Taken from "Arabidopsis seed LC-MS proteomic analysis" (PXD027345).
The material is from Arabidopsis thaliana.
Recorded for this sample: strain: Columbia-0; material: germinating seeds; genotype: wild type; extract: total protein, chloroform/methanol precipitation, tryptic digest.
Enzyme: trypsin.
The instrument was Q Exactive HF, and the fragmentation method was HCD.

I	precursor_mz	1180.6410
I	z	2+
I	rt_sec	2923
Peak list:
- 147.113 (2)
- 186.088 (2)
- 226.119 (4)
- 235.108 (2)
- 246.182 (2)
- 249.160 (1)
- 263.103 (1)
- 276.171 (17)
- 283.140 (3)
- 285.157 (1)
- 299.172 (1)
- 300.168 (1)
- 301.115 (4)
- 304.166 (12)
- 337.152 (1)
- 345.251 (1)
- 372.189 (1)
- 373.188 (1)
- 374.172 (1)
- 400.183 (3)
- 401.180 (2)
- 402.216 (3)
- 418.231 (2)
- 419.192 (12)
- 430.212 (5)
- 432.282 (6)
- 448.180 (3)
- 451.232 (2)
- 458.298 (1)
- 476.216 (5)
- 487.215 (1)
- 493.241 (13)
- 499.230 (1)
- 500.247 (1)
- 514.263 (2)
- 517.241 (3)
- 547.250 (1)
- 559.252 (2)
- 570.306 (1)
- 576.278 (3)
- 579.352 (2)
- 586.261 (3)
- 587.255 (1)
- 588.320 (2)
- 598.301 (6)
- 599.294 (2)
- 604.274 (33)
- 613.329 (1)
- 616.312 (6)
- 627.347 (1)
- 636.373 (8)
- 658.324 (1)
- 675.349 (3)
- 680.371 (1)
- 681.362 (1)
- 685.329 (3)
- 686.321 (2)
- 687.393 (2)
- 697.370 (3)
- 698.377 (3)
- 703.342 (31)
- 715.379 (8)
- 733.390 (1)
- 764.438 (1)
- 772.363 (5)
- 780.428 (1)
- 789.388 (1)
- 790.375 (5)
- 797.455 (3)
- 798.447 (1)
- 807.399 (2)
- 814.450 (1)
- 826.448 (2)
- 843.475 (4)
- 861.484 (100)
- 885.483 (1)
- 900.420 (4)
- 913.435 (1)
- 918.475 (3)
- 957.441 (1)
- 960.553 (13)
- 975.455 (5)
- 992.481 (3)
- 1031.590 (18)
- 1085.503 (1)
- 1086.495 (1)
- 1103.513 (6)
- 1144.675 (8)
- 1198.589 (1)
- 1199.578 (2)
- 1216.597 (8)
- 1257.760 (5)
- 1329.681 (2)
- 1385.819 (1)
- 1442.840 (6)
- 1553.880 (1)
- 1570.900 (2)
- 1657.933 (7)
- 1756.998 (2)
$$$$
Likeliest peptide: [+57.0215]-VFDGQVSQGQLIAVPQGFSVVK - weak
Identified fragments: 861.484 is y8; 604.274 is b5; 703.342 is b6; 1031.590 is y10; 276.171 is a2; 960.553 is y9; 419.192 is b3; 304.166 is b2; 1144.675 is y11; 1216.597 is b11; 636.373 is y6; 1657.933 is y16; 1442.840 is y14; 432.282 is y4; 616.312 is internal PQGFSV; 1103.513 is b10; 476.216 is b4; 790.375 is b7; 1257.760 is y12; 430.212 is internal PQGF; 975.455 is b9; 772.363 is b7-H2O; 301.115 is internal DGQ; 226.119 is internal PQ; 900.420 is b8-H2O; 843.475 is y8-H2O; 283.140 is internal PQG; 576.278 is a5; 675.349 is a6; 685.329 is b6-H2O; 586.261 is b5-H2O; 517.241 is internal PQGFS; 400.183 is internal DGQV; 246.182 is y2; 686.321 is b6-NH3; 235.108 is internal FS; 1756.998 is y17; 1199.578 is b11-NH3; 579.352 is y5; 186.088 is internal GQ; 1329.681 is b12; 147.113 is y1; 1570.900 is y15; 401.180 is b3-H2O; 263.103 is internal FD; 1086.495 is b10-NH3; 372.189 is internal GQVS; 1198.589 is b11-H2O; 1553.880 is y15-NH3; 764.438 is y7; 1385.819 is y13; 345.251 is y3; 1085.503 is b10-H2O; 285.157 is internal GQV; 957.441 is b9-H2O; 299.172 is internal GQL